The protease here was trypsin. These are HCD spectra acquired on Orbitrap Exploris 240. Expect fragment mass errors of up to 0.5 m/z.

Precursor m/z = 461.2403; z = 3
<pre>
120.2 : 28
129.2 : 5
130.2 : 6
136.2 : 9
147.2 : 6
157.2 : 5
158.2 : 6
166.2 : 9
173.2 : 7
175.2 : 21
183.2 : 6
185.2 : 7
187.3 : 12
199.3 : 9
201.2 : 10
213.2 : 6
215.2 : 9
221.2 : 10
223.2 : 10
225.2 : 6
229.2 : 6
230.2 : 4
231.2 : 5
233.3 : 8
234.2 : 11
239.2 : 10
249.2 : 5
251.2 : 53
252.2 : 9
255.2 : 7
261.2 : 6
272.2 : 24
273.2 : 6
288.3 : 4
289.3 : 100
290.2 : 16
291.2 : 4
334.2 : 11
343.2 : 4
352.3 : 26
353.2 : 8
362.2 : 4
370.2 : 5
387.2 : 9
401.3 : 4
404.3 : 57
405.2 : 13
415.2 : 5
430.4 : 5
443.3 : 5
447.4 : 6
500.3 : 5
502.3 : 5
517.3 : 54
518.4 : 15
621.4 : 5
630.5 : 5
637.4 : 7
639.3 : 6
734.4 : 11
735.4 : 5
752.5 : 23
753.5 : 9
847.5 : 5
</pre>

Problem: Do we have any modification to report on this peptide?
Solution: Modifications to report: none.

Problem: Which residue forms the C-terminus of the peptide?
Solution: R (arginine).

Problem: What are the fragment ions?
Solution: y1+ +R 175.2; y2+ +N 289.3; y3+ +D 404.3; y4+ +L 517.3; y5+ +L 630.5; b2+ +LH 251.2; b3+ +T 352.3; b6+ +LGD 637.4; b7+ +D 752.5; y1-NH3+ 158.2; y2-NH3+ 272.2; y3-NH3+ 387.2; y4-NH3+ 500.3; b3-H2O+ 334.2; b4-H2O+ 447.4; b7-H2O+ 734.4; b8-H2O+ 847.5; a2+ 223.2; b3+ iso1 353.2; y3+ iso1 405.2; y4+ iso1 518.4; b7-H2O+ iso1 735.4; b7+ iso1 753.5

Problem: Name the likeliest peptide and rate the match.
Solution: LHTLGDDLLDNR
Probability: 99%
Other candidates: none in contention

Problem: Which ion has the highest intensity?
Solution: Ion: y2+. m/z: 289.3. Corresponds to the last 2 residues (NR), charge 1+.

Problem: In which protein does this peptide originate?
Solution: Laminin subunit beta-2 (LOC726736, A0A7M7H5U2), residues 272 to 283.